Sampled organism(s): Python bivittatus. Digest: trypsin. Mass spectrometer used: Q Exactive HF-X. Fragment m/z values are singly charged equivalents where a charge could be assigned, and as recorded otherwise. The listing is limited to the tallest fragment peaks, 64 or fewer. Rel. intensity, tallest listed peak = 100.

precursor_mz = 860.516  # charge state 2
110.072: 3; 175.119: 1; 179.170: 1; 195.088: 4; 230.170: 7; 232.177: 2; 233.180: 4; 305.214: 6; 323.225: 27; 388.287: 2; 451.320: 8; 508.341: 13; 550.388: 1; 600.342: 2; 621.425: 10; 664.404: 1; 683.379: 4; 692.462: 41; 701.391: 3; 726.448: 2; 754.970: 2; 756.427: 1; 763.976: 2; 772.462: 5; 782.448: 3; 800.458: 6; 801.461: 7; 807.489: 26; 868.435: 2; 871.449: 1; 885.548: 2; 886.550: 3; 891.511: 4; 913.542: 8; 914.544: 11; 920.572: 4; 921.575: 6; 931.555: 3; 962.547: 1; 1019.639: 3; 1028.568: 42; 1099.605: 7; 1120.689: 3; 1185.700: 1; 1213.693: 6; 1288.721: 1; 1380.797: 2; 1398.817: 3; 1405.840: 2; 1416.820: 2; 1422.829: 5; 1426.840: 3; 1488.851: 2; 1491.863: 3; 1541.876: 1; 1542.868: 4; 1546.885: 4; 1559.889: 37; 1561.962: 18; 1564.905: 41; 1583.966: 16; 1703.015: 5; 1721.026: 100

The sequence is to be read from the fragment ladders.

Neutral precursor mass: 1719.017 Da, from m/z 860.516 at charge 2+.

With water plus a proton (19.018) as the starting point, the y ladder from the C-terminus reads:
y1 451.320: +432.302 = K(+304.21)
y2 508.341: +57.021 = G
y3 621.425: +113.084 = L/I
y4 692.462: +71.037 = A
y5 807.489: +115.027 = a gap consistent with D
y6 920.572: +113.083 = L/I
y7 1019.639: +99.067 = V
y8 1120.689: +101.050 = T
How far from the last y ion to MH+? 599.34 = an open gap

Reading the b ions from the N-terminus, with a proton (1.007) as the start:
b ion 600.342: +599.335 = an open gap
b ion 701.391: +101.049 = T
b ion 800.458: +99.067 = V
b ion 913.542: +113.084 = L/I
b ion 1028.568: +115.026 = a gap consistent with D
b ion 1099.605: +71.037 = A
Remaining mass between the last b ion and MH+ - H2O: 602.41 = an open gap

From these steps alone: <599.335>TVL<115.026>ALGK(+304.21). Read L as L or I.

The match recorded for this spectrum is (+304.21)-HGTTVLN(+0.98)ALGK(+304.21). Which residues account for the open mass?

The gap of 599.335 is (+304.21)-HGT, calculated 599.335.
The gap of 115.026 is N(+0.98), calculated 115.027.
Total: 1719.018 Da calculated, 1719.017 Da from the precursor.

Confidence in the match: 0.99
Fragment ions: 1028.57 b7; 692.46 y4; 807.49 y5; 508.34 y2; 621.43 y3; 913.54 b6; 451.32 y1; 1099.61 b8; 305.21 whole tag; 800.46 b5; 772.46 a5; 920.57 y6; 683.38 b4-H2O; 1120.69 y8; 1019.64 y7; 110.07 H immonium; 701.39 b4; 782.45 b5-H2O; 885.55 a6; 600.34 b3